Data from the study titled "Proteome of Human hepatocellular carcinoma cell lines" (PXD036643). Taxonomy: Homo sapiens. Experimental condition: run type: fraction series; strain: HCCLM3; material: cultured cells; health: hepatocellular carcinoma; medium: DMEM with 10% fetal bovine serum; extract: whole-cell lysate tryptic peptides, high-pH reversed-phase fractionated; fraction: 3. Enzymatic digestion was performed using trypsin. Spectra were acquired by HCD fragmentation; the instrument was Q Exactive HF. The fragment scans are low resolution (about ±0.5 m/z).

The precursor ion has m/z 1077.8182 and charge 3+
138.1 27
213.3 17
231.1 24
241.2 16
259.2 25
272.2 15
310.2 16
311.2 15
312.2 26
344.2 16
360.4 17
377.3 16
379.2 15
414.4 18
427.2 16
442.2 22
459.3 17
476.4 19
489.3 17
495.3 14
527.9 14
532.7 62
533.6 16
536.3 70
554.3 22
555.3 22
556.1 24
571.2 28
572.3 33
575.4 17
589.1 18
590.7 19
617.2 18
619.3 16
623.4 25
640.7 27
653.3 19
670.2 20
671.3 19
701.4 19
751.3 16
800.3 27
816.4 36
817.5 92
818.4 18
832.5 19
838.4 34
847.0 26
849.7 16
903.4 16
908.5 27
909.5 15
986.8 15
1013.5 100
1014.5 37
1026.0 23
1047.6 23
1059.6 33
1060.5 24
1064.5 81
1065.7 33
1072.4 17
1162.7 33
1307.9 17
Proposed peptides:
1. EEASNSGYGSSINQDAGFHTN[Deamidated]GTGHGNLRPR, probability 90%
Molecular formula: C132H199N45O51
Calculated mass: 3230.4362 Da
Mass error: -1.0 ppm
Backbone bonds with an ion: 7 of 30
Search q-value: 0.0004
From protein: RNA-binding protein 12B (RBM12B, Q8IXT5)
Protein positions: 115-145
Species: Homo sapiens
Observed mass: 3230.433 Da
Fragment annotation: 272.2 y2; 849.7 y7; 1064.5 y10; 532.7 y10^2; 847.0 y16^2; 1307.9 y25^2; 259.2 b2; 838.4 b8; 832.5 y7-17; 1047.6 y10-17; 312.2 b3-18; 231.1 a2; 1065.7 y10+i